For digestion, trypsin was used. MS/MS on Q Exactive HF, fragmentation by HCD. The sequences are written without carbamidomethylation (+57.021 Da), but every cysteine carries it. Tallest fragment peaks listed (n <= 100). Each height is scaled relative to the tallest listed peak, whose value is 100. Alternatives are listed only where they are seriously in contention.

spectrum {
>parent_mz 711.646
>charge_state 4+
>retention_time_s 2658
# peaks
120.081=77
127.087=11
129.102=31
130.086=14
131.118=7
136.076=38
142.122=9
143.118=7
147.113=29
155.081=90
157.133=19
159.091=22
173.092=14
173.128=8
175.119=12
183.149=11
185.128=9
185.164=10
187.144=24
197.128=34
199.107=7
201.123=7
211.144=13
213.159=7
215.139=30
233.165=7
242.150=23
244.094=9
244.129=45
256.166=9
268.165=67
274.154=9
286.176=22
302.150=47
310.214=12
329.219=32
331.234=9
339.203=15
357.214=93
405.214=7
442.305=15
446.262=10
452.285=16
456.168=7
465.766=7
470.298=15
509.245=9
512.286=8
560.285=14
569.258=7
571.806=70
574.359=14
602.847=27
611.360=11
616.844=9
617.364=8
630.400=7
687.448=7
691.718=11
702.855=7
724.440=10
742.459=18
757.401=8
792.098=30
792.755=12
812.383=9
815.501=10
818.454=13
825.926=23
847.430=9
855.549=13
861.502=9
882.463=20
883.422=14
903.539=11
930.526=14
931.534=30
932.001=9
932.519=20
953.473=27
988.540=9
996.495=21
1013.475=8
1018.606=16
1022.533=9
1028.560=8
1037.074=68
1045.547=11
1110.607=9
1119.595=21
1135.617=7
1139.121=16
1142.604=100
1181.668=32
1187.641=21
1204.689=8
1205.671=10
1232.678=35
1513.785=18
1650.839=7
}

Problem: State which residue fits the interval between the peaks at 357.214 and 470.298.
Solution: gap=113.084; residue=leucine or isoleucine (L/I); residue mass=113.084

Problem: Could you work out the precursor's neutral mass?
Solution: 2842.555 Da, i.e. (m/z − 1.00728) × 4.

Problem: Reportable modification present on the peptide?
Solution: None to report.

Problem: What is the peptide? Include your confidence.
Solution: LTAAIPGFPIVLHGGSGIPDDQIKDAIK [near certain, 99%]

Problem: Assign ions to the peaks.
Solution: F immonium at 120.081; internal PG-CO at 127.087; y1-H2O at 129.102; y1-NH3 at 130.086; y1 at 147.113; internal PG at 155.081; internal AI-CO at 157.133; internal TA at 173.092; internal IP-CO at 183.149; internal AI at 185.128; internal IV-CO at 185.164; a2 at 187.144; b2-H2O at 197.128; internal IP at 211.144; internal IV at 213.159; b2 at 215.139; internal QI at 242.150; internal DQ at 244.094; internal KD at 244.129; internal AAI at 256.166; b3-H2O at 268.165; b3 at 286.176; internal PGF at 302.150; internal PIV at 310.214; a4 at 329.219; y3 at 331.234; b4-H2O at 339.203; b4 at 357.214; a5 at 442.305; y4 at 446.262; b5-H2O at 452.285; y8(2+) at 465.766; b5 at 470.298; internal PGFPI at 512.286; internal PDDQI at 569.258; y10(2+) at 571.806; y5 at 574.359; internal PGFPIV at 611.360; y6 at 687.448; y20(3+) at 691.718; y15(2+) at 757.401; y23(3+) at 792.098; y7 at 815.501; y16(2+) at 825.926; y17(2+) at 882.463; y8 at 930.526; y18(2+) at 932.001; y19(2+) at 988.540; y20-NH3(2+) at 1028.560; y20(2+) at 1037.074; y9 at 1045.547; y21(2+) at 1110.607; b23(2+) at 1135.617; y22(2+) at 1139.121; y10 at 1142.604; y23(2+) at 1187.641; y15 at 1513.785; y16 at 1650.839

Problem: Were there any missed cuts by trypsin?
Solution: The enzyme failed to cut after K24, giving a count of 1.